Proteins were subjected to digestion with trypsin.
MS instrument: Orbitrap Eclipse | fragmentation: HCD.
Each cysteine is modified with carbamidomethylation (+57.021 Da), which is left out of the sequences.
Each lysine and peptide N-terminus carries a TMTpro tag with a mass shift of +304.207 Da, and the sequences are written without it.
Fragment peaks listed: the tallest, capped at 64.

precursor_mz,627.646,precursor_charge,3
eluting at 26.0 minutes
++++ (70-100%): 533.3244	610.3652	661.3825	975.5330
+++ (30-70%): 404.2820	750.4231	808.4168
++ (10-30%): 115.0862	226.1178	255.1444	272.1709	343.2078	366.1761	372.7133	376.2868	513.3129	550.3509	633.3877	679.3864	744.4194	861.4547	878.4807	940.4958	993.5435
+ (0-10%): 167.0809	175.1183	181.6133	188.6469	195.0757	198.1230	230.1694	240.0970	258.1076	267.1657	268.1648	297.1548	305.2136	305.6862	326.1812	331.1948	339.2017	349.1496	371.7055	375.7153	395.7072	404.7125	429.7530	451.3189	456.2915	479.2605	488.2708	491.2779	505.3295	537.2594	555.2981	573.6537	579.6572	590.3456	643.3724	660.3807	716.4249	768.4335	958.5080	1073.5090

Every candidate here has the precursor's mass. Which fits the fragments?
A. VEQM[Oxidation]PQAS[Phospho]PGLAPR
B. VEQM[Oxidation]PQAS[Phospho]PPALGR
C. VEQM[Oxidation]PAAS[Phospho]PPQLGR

Answer: A, VEQM[Oxidation]PQAS[Phospho]PGLAPR. Matched ions (b and y): 13 for A, 10 for B and 7 for C.

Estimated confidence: near certain
Matched peaks: y1 (175.1183); y2 (272.1709); y3 (343.2078); y4 (456.2915); y5 (513.3129); y6 (610.3652); y6^2+ (305.6862); y10 (1073.5090); y10^2+ (537.2594); b1 (404.2820); b2 (533.3244); b3 (661.3825); b4 (808.4168); y2-17 (255.1444); y3-17 (326.1812); y7-98 (679.3864); y8-98 (750.4231); y8-98^2+ (375.7153); y9-98 (878.4807); y10-98 (975.5330); y10-98^2+ (488.2708); b3-18 (643.3724); b4-64 (744.4194); a1 (376.2868); a2 (505.3295); a3 (633.3877); internal PQ-28 (198.1230); internal PQ (226.1178); internal EQ-18 (240.0970); internal EQ (258.1076); internal PGL (268.1648); internal PQA (297.1548); internal PGLA (339.2017); whole tag (305.2136)